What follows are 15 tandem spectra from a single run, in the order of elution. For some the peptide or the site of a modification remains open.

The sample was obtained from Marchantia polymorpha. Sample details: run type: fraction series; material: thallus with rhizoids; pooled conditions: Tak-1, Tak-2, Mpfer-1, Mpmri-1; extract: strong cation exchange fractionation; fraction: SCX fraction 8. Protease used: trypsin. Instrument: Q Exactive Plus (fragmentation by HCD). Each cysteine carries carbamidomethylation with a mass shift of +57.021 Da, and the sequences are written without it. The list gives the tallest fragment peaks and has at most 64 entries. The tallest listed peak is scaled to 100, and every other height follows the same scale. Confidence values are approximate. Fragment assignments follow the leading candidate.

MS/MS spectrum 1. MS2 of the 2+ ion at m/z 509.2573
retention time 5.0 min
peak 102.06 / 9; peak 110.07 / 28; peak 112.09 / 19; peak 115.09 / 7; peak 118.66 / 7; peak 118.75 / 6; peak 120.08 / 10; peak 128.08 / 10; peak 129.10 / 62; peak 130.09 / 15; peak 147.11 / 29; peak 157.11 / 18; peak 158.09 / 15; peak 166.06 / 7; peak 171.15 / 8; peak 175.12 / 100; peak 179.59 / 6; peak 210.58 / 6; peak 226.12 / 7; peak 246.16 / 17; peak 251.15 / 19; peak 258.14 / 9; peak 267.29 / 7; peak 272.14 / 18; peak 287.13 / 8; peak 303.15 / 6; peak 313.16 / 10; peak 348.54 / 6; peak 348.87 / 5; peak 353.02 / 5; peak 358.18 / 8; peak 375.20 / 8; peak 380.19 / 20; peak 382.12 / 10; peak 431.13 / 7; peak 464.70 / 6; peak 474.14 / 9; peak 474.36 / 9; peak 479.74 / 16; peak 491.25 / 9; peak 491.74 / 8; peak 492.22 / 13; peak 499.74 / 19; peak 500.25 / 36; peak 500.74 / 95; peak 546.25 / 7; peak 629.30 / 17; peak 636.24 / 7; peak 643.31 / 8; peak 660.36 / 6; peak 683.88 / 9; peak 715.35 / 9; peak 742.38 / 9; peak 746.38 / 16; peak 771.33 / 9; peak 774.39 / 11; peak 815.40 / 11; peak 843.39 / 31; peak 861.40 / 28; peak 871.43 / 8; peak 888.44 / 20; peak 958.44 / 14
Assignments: {"y1": 175.12, "y3": 375.20, "y8": 746.38, "y9": 861.40, "b2": 272.14, "b7": 643.31, "b9": 843.39, "y1-H2O": 157.11, "y1-NH3": 158.09, "y2-NH3": 287.13, "b7-H2O++": 313.16, "a9": 815.40, "parent-H2O++": 500.25, "parent-NH3++": 500.74, "Imm-E": 102.06, "Imm-R-NH3": 112.09}
Peptide candidates:
  RDAAAASAER	0.60

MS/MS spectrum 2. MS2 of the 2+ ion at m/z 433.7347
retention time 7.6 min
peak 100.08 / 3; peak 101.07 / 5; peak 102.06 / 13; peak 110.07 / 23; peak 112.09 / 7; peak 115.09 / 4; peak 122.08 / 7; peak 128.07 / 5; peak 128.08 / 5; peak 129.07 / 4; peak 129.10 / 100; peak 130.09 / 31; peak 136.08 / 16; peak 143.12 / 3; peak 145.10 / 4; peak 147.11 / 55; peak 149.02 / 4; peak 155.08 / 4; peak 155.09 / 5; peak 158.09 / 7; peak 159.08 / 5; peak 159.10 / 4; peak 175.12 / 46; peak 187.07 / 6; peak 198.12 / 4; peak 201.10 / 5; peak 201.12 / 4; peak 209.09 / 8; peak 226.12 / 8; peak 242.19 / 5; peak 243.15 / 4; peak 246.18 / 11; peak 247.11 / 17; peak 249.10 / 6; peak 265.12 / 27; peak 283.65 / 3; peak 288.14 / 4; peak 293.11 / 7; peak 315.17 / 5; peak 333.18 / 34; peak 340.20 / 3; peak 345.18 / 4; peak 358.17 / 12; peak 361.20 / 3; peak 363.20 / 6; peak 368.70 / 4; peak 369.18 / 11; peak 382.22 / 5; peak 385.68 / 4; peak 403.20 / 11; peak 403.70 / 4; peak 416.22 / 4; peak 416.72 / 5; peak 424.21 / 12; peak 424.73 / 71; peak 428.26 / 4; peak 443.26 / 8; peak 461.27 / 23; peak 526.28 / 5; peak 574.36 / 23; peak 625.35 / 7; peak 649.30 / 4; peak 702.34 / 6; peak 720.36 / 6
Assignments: {"y1": 147.11, "y3": 333.18, "y4": 461.27, "y5": 574.36, "b2": 293.11, "b6": 720.36, "y1-H2O": 129.10, "y1-NH3": 130.09, "y3-H2O": 315.17, "y4-H2O": 443.26, "b6-H2O": 702.34, "a1": 102.06, "a2": 265.12, "parent-H2O++": 424.73, "internal GE-CO": 159.08, "internal GE": 187.07, "internal IK": 242.19, "Imm-Y": 136.08}
Peptide candidates:
  EYIKGEK	0.50

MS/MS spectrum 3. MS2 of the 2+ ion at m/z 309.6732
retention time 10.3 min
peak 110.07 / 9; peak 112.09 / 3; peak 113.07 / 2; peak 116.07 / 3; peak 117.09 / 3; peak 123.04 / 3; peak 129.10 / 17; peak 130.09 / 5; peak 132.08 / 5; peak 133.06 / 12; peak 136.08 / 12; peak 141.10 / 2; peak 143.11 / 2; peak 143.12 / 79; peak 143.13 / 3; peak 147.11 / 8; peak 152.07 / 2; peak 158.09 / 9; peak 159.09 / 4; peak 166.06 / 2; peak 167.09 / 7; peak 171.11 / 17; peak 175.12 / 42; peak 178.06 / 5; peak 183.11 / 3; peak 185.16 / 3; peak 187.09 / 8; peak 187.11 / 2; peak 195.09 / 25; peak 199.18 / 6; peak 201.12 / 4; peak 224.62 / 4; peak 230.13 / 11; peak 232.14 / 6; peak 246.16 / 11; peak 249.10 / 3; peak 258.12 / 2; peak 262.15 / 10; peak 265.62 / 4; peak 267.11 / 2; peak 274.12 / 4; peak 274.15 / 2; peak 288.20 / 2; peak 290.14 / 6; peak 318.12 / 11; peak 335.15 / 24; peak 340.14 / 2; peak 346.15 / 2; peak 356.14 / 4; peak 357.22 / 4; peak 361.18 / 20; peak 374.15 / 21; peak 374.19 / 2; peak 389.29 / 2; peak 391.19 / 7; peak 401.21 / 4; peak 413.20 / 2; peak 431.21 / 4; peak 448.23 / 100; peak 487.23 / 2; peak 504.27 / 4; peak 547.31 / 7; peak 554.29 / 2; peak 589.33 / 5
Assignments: -
Peptide candidates: none found

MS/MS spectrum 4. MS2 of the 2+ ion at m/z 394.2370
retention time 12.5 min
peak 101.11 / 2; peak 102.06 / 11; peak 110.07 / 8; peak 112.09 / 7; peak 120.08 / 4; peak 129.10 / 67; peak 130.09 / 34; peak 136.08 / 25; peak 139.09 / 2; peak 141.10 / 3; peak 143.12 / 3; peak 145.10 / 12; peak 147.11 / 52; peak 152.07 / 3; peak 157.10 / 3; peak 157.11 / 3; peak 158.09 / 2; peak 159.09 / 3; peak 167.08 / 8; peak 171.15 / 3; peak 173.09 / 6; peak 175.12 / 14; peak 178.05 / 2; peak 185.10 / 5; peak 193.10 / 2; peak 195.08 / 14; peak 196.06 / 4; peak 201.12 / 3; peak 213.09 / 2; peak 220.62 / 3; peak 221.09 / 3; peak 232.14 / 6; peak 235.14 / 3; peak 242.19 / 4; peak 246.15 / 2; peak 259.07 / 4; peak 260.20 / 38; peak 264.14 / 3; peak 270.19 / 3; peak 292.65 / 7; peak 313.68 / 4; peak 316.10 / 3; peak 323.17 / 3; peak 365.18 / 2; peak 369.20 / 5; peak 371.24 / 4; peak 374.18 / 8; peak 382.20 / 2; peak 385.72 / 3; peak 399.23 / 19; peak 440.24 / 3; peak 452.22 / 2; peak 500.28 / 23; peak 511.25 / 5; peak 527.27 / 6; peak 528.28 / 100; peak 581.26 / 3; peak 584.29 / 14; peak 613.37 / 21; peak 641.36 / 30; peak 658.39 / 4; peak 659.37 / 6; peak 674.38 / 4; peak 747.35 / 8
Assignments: {"y1": 147.11, "y2": 260.20, "y6": 659.37, "b2": 242.19, "b5": 528.28, "b6": 641.36, "y1-H2O": 129.10, "y1-NH3": 130.09, "b5-NH3": 511.25, "a1": 101.11, "a5": 500.28, "a6": 613.37, "parent-NH3++": 385.72}
Peptide candidates:
  KLGNDIK	0.30

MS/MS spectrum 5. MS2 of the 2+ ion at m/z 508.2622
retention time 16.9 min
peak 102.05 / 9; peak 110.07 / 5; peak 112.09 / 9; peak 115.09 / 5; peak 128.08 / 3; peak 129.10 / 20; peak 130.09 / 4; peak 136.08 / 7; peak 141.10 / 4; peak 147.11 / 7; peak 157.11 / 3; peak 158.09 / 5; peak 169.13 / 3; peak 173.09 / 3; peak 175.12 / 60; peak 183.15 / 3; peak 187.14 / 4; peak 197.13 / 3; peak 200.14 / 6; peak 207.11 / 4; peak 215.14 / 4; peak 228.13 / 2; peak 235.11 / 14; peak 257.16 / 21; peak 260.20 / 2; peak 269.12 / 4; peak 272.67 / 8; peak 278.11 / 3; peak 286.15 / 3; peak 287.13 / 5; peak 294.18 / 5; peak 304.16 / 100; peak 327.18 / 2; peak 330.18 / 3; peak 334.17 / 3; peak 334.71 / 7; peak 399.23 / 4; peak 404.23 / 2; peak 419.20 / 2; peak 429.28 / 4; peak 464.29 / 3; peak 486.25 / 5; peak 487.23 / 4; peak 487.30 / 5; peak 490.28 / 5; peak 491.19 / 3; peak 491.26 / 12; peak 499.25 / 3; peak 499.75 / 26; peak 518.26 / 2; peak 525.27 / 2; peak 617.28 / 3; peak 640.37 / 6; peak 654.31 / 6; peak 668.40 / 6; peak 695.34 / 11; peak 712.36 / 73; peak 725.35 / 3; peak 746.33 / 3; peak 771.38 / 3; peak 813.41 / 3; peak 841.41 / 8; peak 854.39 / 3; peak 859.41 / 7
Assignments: {"y1": 175.12, "y2": 304.16, "y5": 617.28, "y6": 746.33, "y7": 859.41, "b3": 399.23, "b6": 712.36, "b7": 841.41, "y1-H2O": 157.11, "y1-NH3": 158.09, "y2-H2O": 286.15, "y2-NH3": 287.13, "b6-NH3": 695.34, "a7": 813.41, "parent-NH3++": 499.75, "Imm-E": 102.05, "Imm-R-NH3": 112.09}
Peptide candidates:
  RLETPDER	0.80
Probable co-eluting peptide: RAPEAEAEPAAPGKK [z=3] - y1 147.11, y4 429.28, b5 525.27, y7 668.40, b7 725.35, b8 854.39

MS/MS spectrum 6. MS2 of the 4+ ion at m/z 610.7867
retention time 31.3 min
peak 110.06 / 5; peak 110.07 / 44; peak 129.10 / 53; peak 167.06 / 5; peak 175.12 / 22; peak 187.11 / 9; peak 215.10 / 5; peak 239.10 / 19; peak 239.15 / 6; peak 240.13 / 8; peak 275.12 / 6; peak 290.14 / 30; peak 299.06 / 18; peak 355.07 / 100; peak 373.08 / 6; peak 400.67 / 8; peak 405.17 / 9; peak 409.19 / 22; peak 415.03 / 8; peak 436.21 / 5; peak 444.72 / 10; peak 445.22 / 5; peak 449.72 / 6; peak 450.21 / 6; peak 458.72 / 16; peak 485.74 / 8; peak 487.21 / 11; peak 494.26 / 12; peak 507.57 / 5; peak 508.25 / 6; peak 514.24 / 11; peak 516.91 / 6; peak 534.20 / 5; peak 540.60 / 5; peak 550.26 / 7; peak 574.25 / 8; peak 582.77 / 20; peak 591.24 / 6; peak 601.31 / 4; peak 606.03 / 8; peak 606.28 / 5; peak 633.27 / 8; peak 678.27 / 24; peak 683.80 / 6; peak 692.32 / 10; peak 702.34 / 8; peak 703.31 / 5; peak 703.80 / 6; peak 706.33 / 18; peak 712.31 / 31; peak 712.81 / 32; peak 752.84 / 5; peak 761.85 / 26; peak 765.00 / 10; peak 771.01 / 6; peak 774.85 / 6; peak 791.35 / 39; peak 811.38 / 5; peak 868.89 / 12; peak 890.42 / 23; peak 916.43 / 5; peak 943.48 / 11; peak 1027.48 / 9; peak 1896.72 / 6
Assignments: -
Peptide candidates: unassigned

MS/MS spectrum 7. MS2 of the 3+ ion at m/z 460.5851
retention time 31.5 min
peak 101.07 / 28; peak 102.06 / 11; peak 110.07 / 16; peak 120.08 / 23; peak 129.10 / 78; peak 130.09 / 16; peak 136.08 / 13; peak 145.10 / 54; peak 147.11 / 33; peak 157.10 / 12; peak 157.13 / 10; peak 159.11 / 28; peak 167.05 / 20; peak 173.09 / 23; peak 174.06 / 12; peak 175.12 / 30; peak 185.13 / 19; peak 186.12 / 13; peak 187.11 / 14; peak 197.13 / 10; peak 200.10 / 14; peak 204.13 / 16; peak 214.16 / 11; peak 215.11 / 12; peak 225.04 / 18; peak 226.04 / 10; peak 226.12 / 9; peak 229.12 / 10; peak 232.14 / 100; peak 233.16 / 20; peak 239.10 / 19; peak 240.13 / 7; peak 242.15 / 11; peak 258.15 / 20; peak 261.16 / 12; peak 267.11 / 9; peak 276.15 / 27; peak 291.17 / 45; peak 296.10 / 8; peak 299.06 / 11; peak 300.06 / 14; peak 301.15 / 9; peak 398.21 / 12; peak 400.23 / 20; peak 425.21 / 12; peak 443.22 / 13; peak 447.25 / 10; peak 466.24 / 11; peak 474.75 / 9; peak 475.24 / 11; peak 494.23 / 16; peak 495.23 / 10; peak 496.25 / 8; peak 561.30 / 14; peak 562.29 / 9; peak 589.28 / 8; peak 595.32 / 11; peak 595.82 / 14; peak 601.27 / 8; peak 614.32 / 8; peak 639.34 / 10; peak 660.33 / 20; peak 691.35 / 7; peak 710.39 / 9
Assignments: -
Peptide candidates: no reliable match

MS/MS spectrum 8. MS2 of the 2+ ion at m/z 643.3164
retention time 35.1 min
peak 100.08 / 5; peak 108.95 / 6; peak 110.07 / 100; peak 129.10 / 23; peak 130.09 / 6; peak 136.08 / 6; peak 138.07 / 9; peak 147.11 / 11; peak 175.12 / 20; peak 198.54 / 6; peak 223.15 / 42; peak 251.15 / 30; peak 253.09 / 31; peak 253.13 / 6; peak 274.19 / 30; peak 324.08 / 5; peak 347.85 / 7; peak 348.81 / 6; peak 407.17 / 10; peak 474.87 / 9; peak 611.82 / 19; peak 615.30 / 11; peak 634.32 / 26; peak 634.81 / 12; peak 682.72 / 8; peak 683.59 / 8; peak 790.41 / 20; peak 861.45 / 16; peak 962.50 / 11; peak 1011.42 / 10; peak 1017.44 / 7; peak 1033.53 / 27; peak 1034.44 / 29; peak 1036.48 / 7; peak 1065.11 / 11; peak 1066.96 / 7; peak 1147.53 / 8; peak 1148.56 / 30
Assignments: {"y1": 175.12, "y8": 790.41, "y9": 861.45, "y10": 962.50, "y11": 1033.53, "y12": 1148.56, "b2": 253.09, "b4-H2O": 407.17, "parent-H2O++": 634.32, "parent-NH3++": 634.81, "Imm-H": 110.07, "Imm-Y": 136.08}
Peptide candidates:
  HDATAGLYAGGPR	0.95

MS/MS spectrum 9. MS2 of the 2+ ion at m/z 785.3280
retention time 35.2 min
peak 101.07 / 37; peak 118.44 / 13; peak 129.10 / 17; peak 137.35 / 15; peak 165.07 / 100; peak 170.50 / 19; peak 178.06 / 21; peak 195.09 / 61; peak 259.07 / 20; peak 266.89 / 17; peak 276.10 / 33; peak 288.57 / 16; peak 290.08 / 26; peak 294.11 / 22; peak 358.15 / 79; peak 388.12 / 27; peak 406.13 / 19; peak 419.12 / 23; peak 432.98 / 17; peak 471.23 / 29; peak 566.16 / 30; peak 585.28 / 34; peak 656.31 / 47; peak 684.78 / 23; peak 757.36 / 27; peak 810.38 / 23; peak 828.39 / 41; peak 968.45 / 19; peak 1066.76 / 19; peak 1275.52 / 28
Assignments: -
Peptide candidates: unidentified

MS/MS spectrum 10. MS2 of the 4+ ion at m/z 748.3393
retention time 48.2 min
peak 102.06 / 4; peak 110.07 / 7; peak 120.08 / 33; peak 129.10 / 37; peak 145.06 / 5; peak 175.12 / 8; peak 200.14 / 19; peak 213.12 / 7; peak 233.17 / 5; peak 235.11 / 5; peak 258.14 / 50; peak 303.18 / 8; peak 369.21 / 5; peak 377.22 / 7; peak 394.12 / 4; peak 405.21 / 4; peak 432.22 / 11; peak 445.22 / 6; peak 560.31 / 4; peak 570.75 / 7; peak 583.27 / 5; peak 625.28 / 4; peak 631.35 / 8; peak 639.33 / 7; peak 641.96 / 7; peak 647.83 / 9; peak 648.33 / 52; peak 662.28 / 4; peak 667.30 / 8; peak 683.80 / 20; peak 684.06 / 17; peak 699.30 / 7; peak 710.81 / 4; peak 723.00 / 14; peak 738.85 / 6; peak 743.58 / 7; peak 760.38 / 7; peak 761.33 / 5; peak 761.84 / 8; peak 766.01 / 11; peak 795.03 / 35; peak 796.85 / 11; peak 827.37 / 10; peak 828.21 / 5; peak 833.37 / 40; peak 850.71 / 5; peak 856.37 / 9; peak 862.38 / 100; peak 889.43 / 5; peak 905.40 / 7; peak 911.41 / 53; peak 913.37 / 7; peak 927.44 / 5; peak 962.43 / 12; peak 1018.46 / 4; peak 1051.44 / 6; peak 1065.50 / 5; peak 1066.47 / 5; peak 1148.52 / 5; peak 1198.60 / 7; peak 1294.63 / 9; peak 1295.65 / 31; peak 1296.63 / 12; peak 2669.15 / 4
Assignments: -
Peptide candidates: no confident match

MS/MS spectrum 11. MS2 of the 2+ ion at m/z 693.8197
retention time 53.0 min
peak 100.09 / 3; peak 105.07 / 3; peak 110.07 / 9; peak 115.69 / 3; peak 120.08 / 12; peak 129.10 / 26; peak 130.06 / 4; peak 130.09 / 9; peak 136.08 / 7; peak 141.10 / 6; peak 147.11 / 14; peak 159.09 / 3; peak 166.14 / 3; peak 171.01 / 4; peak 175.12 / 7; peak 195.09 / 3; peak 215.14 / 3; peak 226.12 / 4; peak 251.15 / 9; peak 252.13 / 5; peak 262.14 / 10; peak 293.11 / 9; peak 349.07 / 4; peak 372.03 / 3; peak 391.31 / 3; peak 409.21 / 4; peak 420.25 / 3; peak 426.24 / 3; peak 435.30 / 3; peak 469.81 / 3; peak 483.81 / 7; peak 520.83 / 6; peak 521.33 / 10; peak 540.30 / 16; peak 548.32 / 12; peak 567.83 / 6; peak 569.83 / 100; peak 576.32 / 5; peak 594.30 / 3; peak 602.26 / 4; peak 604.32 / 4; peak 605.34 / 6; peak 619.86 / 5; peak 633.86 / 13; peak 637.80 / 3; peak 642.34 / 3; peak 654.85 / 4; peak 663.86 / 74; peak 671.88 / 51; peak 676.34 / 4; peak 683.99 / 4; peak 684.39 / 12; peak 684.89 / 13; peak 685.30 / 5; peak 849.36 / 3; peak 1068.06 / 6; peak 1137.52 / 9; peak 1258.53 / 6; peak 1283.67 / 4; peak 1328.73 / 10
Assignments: {"y1": 147.11, "y2": 262.14, "y3": 409.21, "y9": 1258.53, "y1-H2O": 129.10, "y1-NH3": 130.09, "b2-H2O": 226.12, "parent-NH3++": 685.30, "Imm-F": 120.08, "Imm-Y": 136.08, "Imm-W": 159.09}
Peptide candidates:
  KDQEQYWFDK	0.70

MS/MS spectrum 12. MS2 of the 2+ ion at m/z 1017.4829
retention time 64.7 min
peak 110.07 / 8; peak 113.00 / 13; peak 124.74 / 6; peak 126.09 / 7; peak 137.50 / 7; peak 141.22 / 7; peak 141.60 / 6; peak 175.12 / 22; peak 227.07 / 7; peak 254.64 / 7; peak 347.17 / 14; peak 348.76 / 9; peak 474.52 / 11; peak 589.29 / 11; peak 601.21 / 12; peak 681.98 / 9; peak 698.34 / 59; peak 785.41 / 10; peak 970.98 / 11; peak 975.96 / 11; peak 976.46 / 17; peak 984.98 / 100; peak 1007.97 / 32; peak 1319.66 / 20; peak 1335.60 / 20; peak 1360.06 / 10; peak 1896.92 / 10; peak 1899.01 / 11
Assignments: -
Peptide candidates: not identified

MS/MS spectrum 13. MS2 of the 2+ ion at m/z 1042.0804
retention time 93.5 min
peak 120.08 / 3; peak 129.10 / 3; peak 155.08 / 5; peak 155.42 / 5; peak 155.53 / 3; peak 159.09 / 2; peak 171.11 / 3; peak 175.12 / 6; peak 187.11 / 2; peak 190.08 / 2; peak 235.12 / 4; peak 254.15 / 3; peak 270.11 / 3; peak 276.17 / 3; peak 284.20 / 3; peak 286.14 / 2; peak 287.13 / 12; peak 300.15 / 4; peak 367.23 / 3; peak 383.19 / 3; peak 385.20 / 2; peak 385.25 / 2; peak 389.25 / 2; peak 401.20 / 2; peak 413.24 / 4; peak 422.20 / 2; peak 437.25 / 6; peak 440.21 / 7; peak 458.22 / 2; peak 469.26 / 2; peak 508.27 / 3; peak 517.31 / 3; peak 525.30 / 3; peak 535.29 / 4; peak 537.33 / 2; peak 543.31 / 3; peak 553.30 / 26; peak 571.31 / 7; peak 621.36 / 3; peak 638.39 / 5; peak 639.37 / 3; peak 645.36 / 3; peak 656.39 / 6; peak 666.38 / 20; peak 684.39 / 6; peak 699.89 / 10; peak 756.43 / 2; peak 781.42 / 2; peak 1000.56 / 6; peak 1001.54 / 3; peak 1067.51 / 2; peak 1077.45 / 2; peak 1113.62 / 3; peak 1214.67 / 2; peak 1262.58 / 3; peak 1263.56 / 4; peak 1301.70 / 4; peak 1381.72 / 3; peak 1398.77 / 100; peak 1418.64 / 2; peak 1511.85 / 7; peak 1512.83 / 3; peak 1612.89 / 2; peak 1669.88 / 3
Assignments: -
Peptide candidates: no peptide assigned

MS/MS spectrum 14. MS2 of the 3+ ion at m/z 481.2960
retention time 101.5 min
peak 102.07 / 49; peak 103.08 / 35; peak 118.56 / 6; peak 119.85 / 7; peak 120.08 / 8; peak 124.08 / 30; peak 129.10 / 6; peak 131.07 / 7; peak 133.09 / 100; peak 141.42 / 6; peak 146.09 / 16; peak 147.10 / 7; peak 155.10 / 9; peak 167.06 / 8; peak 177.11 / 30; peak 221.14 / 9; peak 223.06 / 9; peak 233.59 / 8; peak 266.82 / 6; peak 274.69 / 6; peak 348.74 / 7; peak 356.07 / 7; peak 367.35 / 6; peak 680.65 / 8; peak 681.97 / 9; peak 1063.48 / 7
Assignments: -
Peptide candidates: unknown

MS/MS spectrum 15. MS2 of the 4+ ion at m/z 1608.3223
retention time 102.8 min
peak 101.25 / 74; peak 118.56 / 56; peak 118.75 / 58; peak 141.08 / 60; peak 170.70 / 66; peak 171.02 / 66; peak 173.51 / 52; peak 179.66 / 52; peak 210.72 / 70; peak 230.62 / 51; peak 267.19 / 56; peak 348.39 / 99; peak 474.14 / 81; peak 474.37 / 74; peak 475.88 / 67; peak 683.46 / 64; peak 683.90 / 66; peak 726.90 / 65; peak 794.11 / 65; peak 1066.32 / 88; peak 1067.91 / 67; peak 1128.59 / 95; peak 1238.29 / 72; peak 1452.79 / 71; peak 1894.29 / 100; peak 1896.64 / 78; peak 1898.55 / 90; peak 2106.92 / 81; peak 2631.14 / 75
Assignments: -
Peptide candidates: unknown